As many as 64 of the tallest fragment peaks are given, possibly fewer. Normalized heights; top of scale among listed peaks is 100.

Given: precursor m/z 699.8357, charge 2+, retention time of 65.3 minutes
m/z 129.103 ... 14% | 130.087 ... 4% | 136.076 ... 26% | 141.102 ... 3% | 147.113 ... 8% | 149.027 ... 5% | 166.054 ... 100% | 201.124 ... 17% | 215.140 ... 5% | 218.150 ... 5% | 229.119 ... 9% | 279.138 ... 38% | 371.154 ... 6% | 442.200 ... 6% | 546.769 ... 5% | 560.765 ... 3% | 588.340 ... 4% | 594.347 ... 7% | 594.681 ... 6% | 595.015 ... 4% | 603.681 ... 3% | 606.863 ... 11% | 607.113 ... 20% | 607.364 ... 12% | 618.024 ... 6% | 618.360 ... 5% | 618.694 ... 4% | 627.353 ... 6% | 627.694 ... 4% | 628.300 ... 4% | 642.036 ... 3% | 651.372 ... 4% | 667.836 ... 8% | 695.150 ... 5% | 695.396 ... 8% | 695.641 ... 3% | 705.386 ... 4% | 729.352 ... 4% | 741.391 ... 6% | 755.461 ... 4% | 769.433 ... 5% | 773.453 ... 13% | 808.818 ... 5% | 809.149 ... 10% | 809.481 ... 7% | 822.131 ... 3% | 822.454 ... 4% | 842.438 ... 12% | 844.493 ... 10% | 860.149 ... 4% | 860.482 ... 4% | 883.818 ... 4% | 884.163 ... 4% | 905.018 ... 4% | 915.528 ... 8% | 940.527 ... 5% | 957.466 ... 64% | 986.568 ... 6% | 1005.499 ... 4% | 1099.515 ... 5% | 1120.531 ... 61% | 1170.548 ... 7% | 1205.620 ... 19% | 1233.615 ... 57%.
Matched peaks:
166.054  y1 +M[+15.9949]
279.138  y2 +L
442.200  y3 +Y
1099.515  y9
1170.548  y10 +A
229.119  b2 +DL
628.300  b6
741.391  b7 +L
842.438  b8 +T
957.466  b9 +D
1120.531  b10 +Y
560.765  b10(2+)
1233.615  b11 +L
215.140  y2-64
201.124  a2
1205.620  a11
667.836  prec-64(2+)
136.076  Imm-Y
Best hit: DLAGRDLTDYLM[+15.9949]
Confidence: 99%
Molecular formula: C59H95N15O22S | Theoretical neutral mass: 1397.6497 Da | Precursor mass error: +5.1 ppm | Share of listed intensity explained: 62% | Backbone bonds with an ion: 8 of 11 | Stretches of unproven order: D1-L2, G4-D6

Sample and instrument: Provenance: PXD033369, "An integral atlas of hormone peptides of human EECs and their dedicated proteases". The sample under study is from Homo sapiens. Experimental condition: genotype: wild type. Digestion protocol: none (no protease). Recorded on Orbitrap Exploris 480.